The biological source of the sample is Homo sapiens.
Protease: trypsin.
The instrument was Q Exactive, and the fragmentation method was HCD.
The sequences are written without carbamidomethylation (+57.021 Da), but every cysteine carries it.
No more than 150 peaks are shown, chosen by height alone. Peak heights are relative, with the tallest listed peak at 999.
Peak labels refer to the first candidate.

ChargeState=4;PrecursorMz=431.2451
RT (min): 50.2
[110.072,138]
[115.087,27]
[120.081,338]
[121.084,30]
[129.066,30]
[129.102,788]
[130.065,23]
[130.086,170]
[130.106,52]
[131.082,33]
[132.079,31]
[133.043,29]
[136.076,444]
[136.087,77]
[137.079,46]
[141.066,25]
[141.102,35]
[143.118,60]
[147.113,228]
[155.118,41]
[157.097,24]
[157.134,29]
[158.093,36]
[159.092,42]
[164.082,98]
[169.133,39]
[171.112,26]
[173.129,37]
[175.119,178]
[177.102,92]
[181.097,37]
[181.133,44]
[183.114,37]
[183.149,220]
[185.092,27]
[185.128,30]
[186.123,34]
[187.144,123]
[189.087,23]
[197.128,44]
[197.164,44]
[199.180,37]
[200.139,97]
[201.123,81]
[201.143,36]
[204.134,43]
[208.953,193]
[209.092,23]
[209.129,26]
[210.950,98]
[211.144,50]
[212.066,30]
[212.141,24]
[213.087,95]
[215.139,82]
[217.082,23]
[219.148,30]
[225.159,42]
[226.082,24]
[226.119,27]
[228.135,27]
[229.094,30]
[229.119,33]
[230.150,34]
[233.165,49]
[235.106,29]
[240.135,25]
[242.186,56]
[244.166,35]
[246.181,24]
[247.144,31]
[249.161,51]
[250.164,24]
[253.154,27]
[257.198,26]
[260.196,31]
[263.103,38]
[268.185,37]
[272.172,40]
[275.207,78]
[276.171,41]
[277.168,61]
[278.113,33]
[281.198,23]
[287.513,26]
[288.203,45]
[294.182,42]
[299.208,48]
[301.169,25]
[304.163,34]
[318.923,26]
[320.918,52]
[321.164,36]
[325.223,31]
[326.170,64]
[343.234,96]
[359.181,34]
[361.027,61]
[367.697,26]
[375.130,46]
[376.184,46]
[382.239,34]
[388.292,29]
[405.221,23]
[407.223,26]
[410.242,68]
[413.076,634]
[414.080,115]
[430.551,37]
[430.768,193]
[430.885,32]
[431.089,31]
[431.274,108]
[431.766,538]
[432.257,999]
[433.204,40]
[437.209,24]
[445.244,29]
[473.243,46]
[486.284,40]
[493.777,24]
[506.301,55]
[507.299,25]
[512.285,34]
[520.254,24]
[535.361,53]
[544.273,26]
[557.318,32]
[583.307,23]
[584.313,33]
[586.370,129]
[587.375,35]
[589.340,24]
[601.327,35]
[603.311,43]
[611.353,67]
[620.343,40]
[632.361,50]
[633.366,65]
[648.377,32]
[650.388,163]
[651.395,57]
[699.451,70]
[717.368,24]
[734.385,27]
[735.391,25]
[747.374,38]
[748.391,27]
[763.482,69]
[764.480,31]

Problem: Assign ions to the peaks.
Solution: imm. F = 120.081, imm. F 13C = 121.084, y1-H2O = 129.102, y1-NH3 = 130.086, y1-H2O 13C = 130.106, imm. Y = 136.076, imm. Y 13C = 137.079, y1 = 147.113, b2-H2O = 212.141, b2 = 230.150, y2-H2O = 257.198, y4++ = 268.185, y2 = 275.207, y7+++ = 287.513, b3-H2O = 325.223, int(PID) = 326.170, b3 = 343.234, b6-NH3++ = 359.181, b6++ = 367.697, y6++ = 382.239, y3 = 388.292, int(PIDF) = 473.243, y8-NH3++ = 486.284, b4 = 506.301, y4 = 535.361, b5-NH3 = 603.311, b5 = 620.343, y5-NH3 = 633.366, y5 = 650.388, y5 13C = 651.395, b6 = 734.385, b6 13C = 735.391, y6 = 763.482, y6 13C = 764.480

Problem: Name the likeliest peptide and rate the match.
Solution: KTLYNNQPIDFLKK
Assignment confidence: confident